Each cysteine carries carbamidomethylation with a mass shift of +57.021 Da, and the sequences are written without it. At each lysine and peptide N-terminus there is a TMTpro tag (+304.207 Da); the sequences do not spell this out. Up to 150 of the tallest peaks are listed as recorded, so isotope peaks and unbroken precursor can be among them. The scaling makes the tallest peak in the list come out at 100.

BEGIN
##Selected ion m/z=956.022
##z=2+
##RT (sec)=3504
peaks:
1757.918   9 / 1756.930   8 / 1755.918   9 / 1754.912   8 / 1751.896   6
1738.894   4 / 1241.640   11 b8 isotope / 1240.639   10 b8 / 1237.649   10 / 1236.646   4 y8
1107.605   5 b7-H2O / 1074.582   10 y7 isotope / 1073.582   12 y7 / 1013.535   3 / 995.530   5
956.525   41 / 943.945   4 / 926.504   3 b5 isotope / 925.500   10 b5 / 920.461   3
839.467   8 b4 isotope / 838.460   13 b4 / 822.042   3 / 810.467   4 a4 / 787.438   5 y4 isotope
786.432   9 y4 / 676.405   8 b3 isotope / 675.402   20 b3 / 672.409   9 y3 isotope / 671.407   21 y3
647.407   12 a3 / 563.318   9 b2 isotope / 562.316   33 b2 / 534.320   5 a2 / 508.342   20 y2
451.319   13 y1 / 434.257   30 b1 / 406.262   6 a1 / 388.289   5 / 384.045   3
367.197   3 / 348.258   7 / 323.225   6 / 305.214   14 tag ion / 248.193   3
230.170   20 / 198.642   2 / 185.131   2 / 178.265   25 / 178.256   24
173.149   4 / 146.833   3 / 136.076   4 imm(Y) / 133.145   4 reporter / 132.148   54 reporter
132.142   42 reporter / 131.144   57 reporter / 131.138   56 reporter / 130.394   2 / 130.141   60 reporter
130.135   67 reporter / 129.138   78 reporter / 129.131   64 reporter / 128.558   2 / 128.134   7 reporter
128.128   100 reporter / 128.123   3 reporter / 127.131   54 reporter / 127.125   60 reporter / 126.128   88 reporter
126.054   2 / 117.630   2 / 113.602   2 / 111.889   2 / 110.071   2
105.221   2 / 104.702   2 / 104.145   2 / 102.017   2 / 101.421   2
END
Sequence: EQIYSSLDYGK
Confidence: high, 99%
Modified residues: only the fixed ones | Share of listed intensity explained: 82% | Bonds covered: 9 of 10 | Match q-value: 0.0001 | Residues whose order the peaks leave open: S6-L7

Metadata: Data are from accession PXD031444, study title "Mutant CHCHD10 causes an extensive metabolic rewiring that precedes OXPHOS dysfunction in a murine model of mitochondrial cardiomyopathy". The material is from Mus musculus. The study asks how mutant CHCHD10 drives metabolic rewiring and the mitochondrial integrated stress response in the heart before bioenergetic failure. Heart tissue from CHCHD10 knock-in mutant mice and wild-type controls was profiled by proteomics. Recorded for this sample: material: heart. Proteins were cut into peptides with trypsin. Fragmentation was carried out by HCD, with Orbitrap Fusion Lumos as the instrument.